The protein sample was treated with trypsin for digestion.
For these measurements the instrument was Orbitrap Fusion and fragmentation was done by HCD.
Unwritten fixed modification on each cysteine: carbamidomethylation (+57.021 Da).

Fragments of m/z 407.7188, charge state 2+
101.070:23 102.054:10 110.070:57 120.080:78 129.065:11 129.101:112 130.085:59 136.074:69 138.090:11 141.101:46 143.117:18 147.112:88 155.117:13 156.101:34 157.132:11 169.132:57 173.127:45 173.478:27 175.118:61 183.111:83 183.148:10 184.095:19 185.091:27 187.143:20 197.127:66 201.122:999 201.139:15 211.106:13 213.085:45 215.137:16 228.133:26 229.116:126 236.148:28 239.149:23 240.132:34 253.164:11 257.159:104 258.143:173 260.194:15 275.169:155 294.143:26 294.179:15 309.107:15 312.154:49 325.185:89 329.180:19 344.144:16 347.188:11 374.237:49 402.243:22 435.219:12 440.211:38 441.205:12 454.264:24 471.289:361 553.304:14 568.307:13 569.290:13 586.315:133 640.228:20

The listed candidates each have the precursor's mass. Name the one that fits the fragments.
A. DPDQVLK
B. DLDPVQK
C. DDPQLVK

Candidate B, DLDPVQK.

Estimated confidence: near certain
Peak assignments:
101.070 → immonium Q
129.101 → y1-H2O
130.085 → y1-NH3
147.112 → y1
169.132 → PV-CO internal
185.091 → DP-CO internal
197.127 → PV internal
201.122 → a2
211.106 → b2-H2O
213.085 → DP internal
228.133 → VQ internal
229.116 → b2
236.148 → y4(2+)
257.159 → y2-H2O
258.143 → y2-NH3
275.169 → y2
312.154 → DPV internal
325.185 → PVQ internal
344.144 → b3
374.237 → y3
440.211 → DPVQ internal
454.264 → y4-NH3
471.289 → y4
568.307 → y5-H2O
569.290 → y5-NH3
586.315 → y5